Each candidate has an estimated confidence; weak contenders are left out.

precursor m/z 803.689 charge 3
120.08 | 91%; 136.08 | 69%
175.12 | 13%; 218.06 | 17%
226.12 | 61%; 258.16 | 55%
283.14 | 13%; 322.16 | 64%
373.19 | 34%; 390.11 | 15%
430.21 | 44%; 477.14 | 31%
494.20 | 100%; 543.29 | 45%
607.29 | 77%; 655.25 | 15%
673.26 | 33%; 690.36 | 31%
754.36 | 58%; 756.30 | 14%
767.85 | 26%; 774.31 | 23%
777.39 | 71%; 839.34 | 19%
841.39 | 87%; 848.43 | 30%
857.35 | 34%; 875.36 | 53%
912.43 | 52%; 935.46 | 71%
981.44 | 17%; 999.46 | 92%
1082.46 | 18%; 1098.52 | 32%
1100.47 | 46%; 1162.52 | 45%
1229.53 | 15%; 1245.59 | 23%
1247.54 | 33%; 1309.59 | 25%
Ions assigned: 175.12 = y1; 322.16 = y2; 494.20 = y4; 607.29 = y5; 754.36 = y6; 841.39 = y7; 912.43 = y8; 999.46 = y9; 1162.52 = y10; 1309.59 = y11; 767.85 = y13++; 218.06 = b2; 390.11 = b4; 477.14 = b5; 673.26 = b7; 774.31 = b8; 875.36 = b9; 1100.47 = b11; 1247.54 = b12; 258.16 = y2-CH4SO; 430.21 = y4-CH4SO; 543.29 = y5-CH4SO; 690.36 = y6-CH4SO; 777.39 = y7-CH4SO; 848.43 = y8-CH4SO; 935.46 = y9-CH4SO; 981.44 = y9-H2O; 1098.52 = y10-CH4SO; 1245.59 = y11-CH4SO; 655.25 = b7-H2O; 756.30 = b8-H2O; 857.35 = b9-H2O; 1082.46 = b11-H2O; 1229.53 = b12-H2O; 226.12 = PQ internal; 373.19 = PQF internal; 120.08 = Imm-F; 136.08 = Imm-Y
Best hit: GC(+57.02)GDSPVTTPQFYSASFLGDM(+15.99)R
Match confidence: 0.99
Not ruled out: none found
Bond coverage: 16 of 21 | Protein match: Embryogenesis-associated protein emb8 (KIW84_075012, A0A9D4VTU9) | Location: 175-196 | Protein's organism: Pisum sativum | Measured neutral mass: 2408.045 Da | Residues whose order the peaks leave open: G1-C2, G3-D4, P6-V7, P10-Q11, G19-D20

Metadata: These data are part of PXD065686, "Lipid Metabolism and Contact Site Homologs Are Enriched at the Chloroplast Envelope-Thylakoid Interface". Origin (species): Lathyrus oleraceus. Recorded for this sample: material: chloroplast membrane fraction; extract: sucrose gradient membrane fraction, in-gel tryptic digest. Enzyme: trypsin. The peptides were measured on Orbitrap Eclipse.